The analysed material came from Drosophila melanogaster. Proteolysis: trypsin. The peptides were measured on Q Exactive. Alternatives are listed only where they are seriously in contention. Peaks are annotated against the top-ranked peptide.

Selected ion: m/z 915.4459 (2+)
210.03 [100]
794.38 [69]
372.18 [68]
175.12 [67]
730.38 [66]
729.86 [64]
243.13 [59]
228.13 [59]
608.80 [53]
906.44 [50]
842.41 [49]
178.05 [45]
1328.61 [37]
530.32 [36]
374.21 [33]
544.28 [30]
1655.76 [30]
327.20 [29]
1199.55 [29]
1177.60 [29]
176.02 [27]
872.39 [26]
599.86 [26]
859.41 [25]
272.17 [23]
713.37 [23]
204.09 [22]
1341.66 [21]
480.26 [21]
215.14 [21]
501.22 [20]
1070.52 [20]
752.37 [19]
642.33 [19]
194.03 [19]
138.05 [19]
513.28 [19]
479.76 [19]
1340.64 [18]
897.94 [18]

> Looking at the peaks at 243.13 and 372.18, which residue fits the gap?
They sit 129.05 apart, and that matches glutamate (E) (residue mass 129.04).

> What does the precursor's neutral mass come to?
Neutral mass: 1828.877 Da; formula: (m/z − 1.00728) × 2.

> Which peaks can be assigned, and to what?
ion	m/z
y(1) +R	175.12
y(3) +QA	374.21
y(4) +R	530.32
y(8)++	479.76
y(9)++ +E	544.28
y(10)++ +E	608.80
y(12)++ +LE	729.86
y(13)++ +E	794.38
b(2) +IE	243.13
b(3) +E	372.18
b(7)	872.39
b(14)	1655.76
y(4)-NH3	513.28
y(5)-NH3	642.33
y(6)-NH3	713.37
y(7)-NH3	842.41
y(9)-NH3	1070.52
y(10)-NH3	1199.55
y(11)-NH3	1328.61
a(2)	215.14
precursor-H2O++	906.44
int. EELE	501.22
y(8)++ 13C	480.26

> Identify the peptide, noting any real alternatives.
IEELEEEVEAERQAR, probability 99%

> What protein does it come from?
Myosin heavy chain, muscle (Mhc, P05661), residues 1114 to 1128; it is shared, with other genes numbering 2.

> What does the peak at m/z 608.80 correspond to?
m/z 608.80 corresponds to y(10)++, i.e. the last 10 residues (EEVEAERQAR), charge 2+.

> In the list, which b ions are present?
b2, b3, b7 and b14.

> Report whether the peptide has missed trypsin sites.
1 missed: after R12.